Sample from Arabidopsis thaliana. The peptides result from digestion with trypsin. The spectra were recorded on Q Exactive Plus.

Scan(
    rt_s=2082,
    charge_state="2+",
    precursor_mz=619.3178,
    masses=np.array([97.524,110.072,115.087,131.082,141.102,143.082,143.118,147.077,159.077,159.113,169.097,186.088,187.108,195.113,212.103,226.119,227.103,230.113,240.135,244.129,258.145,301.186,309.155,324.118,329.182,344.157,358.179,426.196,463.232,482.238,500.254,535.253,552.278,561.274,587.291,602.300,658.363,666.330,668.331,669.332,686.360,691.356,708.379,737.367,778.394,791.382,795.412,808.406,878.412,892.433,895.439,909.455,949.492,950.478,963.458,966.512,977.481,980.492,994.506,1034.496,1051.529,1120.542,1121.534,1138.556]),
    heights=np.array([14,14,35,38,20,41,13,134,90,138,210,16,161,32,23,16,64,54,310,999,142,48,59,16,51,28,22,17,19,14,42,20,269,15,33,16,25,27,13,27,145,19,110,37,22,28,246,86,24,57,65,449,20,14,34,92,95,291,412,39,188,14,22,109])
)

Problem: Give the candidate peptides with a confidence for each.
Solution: {"VSAANSRPPNPQ": "high, 99%"}

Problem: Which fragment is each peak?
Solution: int(AA-CO) at 115.087; int(SA-CO) at 131.082; int(AA) at 143.082; y1 at 147.077; int(SA) at 159.077; a2 at 159.113; b2-H2O at 169.097; int(AN) at 186.088; b2 at 187.108; int(PP) at 195.113; int(PN) at 212.103; y2-H2O at 226.119; y2-NH3 at 227.103; int(SAA) at 230.113; b3-H2O at 240.135; y2 at 244.129; b3 at 258.145; a4 at 301.186; int(PPN) at 309.155; b4 at 329.182; int(SAAN) at 344.157; b5-NH3 at 426.196; y9-NH3++ at 482.238; y5-NH3 at 535.253; y5 at 552.278; y11-NH3++ at 561.274; a7 at 658.363; b7-NH3 at 669.332; b7 at 686.360; y6-NH3 at 691.356; y6 at 708.379; y7 at 795.412; y8-NH3 at 892.433; y8 at 909.455; y9-NH3 at 963.458; a10 at 966.512; b10-NH3 at 977.481; y9 at 980.492; b10 at 994.506; y10-NH3 at 1034.496; y10 at 1051.529; y11-H2O at 1120.542; y11-NH3 at 1121.534; y11 at 1138.556

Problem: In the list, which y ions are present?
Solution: y1, y2, y5, y6, y7, y8, y9, y10 and y11.

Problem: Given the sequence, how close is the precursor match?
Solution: The computed m/z is 619.3178; the error is therefore 0.0 ppm.

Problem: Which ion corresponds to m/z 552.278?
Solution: The m/z 552.278 peak is y5, meaning the last 5 residues (PPNPQ), charge 1+.